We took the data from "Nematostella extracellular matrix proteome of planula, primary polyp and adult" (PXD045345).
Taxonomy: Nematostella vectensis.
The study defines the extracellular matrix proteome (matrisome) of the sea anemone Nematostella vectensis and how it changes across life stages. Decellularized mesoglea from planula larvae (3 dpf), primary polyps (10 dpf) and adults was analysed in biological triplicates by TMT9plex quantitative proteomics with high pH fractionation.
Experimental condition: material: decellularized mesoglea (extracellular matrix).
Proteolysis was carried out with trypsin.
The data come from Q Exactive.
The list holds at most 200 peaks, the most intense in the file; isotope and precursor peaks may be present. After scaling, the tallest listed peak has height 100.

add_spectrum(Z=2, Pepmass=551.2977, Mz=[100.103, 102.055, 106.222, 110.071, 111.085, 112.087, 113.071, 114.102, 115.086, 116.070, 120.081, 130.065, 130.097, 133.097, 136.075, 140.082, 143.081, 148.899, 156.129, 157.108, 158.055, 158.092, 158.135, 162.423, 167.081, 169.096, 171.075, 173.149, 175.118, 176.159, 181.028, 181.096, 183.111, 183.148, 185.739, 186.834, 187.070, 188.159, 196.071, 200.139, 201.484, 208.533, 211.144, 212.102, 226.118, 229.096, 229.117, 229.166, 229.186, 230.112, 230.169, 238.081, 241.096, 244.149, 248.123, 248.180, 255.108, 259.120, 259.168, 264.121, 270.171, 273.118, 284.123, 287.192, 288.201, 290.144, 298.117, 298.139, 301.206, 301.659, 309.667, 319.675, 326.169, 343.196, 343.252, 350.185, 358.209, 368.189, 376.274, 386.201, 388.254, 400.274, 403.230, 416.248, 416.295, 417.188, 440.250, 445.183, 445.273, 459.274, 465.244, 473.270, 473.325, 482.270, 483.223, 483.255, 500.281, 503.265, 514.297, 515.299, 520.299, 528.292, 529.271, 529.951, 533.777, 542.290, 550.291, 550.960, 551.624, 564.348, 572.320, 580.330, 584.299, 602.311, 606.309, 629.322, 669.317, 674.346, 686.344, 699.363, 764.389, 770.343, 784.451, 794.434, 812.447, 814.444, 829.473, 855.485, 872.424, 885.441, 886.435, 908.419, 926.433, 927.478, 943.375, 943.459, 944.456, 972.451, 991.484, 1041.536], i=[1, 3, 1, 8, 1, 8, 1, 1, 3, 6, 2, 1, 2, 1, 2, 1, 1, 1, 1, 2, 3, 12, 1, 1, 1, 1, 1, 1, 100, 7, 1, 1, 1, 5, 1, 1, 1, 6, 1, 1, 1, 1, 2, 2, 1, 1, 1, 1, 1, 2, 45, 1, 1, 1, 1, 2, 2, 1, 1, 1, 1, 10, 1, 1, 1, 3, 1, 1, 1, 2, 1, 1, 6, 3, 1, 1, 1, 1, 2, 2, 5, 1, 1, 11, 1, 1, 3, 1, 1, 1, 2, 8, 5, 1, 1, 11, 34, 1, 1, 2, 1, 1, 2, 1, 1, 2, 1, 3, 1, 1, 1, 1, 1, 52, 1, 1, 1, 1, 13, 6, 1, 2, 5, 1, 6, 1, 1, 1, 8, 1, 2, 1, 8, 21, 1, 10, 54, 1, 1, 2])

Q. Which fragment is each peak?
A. y1 (175.118) | y2 (290.144) | y3 (403.230) | y4 (500.281) | y5 (629.322) | y6 (686.344) | b1 (416.248) | b2 (473.270) | b3 (602.311) | b4 (699.363) | b5 (812.447) | b6 (927.478) | y1-H2O (157.108) | y1-NH3 (158.092) | y2-NH3 (273.118) | y3-NH3 (386.201) | y4-H2O (482.270) | y4-NH3 (483.255) | y6-NH3 (669.317) | b3-H2O (584.299) | b5-H2O (794.434) | a1 (388.254) | a2 (445.273) | a5 (784.451) | parent-H2O 2+ (542.290) | PL-CO internal (183.148) | GE internal (187.070) | PL internal (211.144) | LD internal (229.117) | GEP internal (284.123) | PLD internal (326.169) | Imm-E (102.055) | Imm-R-NH3 (112.087) | cleaved tag (230.169)

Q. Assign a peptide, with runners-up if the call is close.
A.
  (+229.16)-WGEPLDR [99%]